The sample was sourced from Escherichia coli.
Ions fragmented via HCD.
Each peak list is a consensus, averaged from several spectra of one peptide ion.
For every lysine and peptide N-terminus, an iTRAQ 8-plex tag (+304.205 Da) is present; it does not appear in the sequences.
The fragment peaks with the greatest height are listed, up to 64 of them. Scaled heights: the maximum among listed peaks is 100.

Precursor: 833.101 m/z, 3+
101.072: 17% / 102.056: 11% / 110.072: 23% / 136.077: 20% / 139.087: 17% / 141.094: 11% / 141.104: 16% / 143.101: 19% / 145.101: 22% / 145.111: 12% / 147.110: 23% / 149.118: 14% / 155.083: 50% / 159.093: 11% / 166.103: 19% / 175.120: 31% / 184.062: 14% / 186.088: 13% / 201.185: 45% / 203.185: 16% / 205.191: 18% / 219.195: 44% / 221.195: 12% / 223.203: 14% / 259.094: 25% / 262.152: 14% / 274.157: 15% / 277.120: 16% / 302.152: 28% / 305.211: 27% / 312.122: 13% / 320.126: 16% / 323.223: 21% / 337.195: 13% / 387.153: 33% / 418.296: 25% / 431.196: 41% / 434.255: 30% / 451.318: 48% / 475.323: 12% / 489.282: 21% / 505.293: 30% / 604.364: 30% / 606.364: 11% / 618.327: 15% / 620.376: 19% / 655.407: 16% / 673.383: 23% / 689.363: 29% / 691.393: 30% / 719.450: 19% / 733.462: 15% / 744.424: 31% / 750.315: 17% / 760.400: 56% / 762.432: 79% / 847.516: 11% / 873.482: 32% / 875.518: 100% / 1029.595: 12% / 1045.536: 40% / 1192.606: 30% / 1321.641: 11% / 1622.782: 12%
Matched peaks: 102.056 -> imm E; 155.083 -> int. PG; 175.120 -> y1; 262.152 -> y2; 277.120 -> int. FE; 302.152 -> int. PGF; 305.211 -> intact tag; 320.126 -> int. FGD; 431.196 -> int. PGFE; 434.255 -> b1; 489.282 -> y4; 505.293 -> b2; 604.364 -> b3; 618.327 -> y5; 673.383 -> b4-H2O; 689.363 -> y6; 691.393 -> b4; 744.424 -> b5-H2O; 760.400 -> y7; 762.432 -> b5; 847.516 -> a6; 873.482 -> y8; 875.518 -> b6; 1029.595 -> b8; 1045.536 -> y10; 1192.606 -> y11; 1321.641 -> y12; 1622.782 -> y15
Best match: EAVSALPGFEFGDIAAENLSR
Estimated confidence: 0.99
Matched intensity: 55% | Cleavages seen: 17 of 20 | Protein's organism: Escherichia coli | Stretches of unproven order: P7-G8, G12-D13, N18-L19